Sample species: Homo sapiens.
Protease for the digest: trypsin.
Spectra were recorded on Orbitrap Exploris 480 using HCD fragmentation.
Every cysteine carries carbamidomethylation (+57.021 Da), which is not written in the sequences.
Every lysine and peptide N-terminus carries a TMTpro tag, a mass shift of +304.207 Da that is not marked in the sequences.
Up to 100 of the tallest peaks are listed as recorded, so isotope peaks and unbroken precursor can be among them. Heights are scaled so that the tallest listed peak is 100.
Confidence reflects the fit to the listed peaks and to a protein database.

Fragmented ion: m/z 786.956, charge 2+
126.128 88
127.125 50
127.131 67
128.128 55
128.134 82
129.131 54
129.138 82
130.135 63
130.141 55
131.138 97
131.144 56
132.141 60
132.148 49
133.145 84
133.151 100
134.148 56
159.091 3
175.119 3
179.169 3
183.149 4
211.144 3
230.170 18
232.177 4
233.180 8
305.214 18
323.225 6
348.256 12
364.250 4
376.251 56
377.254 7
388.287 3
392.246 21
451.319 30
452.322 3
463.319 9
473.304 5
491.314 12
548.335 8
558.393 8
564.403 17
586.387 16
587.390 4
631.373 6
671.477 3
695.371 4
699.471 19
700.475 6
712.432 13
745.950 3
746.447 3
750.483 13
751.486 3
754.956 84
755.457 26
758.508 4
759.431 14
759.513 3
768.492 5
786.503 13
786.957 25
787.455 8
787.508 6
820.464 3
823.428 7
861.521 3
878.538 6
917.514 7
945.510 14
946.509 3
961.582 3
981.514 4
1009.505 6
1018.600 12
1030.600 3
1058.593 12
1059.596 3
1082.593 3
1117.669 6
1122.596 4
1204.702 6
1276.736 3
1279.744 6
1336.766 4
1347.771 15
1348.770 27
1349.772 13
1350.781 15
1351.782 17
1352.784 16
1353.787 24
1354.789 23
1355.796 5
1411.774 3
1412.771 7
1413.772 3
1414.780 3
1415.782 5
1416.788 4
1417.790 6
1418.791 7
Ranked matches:
1. SVGM[+15.9949]QWLK: 0.99
Modifications: oxidation on M4 | Explained intensity: 76% | Bond coverage: 7 of 7 | Source protein: Fibronectin (FN1, P02751) | Location: 317-324 | Taxon: Homo sapiens | Cleavage: one end was not made by the enzyme | Order taken from the database: none
Fragment annotation: 451.32 -> y_1 | 564.40 -> y_2 | 750.48 -> y_3 | 878.54 -> y_4 | 1082.59 -> y_6 | 392.25 -> b_1 | 491.31 -> b_2 | 548.34 -> b_3 | 695.37 -> b_4 | 823.43 -> b_5 | 1009.51 -> b_6 | 1122.60 -> b_7 | 861.52 -> y_4-NH3 | 961.58 -> y_5-CH4SO | 1018.60 -> y_6-CH4SO | 1117.67 -> y_7-CH4SO | 473.30 -> b_2-H2O | 631.37 -> b_4-CH4SO | 759.43 -> b_5-CH4SO | 945.51 -> b_6-CH4SO | 1058.59 -> b_7-CH4SO | 364.25 -> a_1 | 463.32 -> a_2 | 981.51 -> a_6 | 754.96 -> p-CH4SO++ | 786.96 -> p++ | 159.09 -> imm. W | 305.21 -> tag ion | 126.13 -> reporter ion | 127.13 -> reporter ion | 127.13 -> reporter ion | 128.13 -> reporter ion | 128.13 -> reporter ion | 129.13 -> reporter ion | 129.14 -> reporter ion | 130.14 -> reporter ion | 130.14 -> reporter ion | 131.14 -> reporter ion | 131.14 -> reporter ion | 132.14 -> reporter ion | 132.15 -> reporter ion | 133.15 -> reporter ion | 133.15 -> reporter ion | 134.15 -> reporter ion | 452.32 -> y_1 M+1 | 751.49 -> y_3 M+1 | 755.46 -> p-CH4SO++ M+1 | 787.46 -> p++ M+1 | 946.51 -> b_6-CH4SO M+1 | 1059.60 -> b_7-CH4SO M+1